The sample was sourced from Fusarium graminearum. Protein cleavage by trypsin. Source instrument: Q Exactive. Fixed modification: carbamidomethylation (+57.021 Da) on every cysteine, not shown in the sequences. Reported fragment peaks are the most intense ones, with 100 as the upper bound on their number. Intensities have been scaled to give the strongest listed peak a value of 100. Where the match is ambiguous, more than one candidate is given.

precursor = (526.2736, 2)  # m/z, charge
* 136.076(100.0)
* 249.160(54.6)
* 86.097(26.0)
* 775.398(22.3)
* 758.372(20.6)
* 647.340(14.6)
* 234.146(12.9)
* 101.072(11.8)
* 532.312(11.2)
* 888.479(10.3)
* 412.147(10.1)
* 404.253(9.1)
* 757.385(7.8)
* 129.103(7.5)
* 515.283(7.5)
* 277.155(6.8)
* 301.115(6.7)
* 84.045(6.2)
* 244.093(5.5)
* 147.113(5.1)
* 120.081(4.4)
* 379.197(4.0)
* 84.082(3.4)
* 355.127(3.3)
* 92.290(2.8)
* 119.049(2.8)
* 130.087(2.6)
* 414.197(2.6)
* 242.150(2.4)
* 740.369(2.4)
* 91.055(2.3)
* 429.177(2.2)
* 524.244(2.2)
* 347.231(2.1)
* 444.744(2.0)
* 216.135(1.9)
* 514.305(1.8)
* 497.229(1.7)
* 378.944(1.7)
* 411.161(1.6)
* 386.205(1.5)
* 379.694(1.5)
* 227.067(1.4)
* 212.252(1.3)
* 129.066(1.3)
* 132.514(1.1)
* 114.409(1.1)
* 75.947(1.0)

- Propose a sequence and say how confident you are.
  YLQDQGLSK (confident)

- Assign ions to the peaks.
  136.076 is imm. Y, 249.160 is a2, 86.097 is imm. L/I, 775.398 is y7, 758.372 is y7-NH3, 647.340 is y6, 234.146 is y2, 101.072 is imm. Q, 532.312 is y5, 888.479 is y8, 404.253 is y4, 757.385 is y7-H2O, 129.103 is y1-H2O, 515.283 is y5-NH3, 277.155 is b2, 301.115 is internal-DQG, 84.045 is imm. Q-NH3, 244.093 is internal-QD, 147.113 is y1, 379.197 is y7-H2O^2+, 84.082 is imm. K-NH3, 130.087 is y1-NH3, 414.197 is internal-DQGL, 242.150 is internal-LQ, 429.177 is internal-QDQG, 347.231 is y3, 444.744 is y8^2+, 216.135 is y2-H2O, 514.305 is y5-H2O, 386.205 is internal-QGLS, 379.694 is y7-NH3^2+

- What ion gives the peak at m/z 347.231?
  You are looking at y3 at m/z 347.231, which corresponds to the last 3 residues (LSK), charge 1+.

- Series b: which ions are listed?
  b2.

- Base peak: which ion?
  Identity of m/z 136.076: imm. Y - the immonium ion of tyrosine.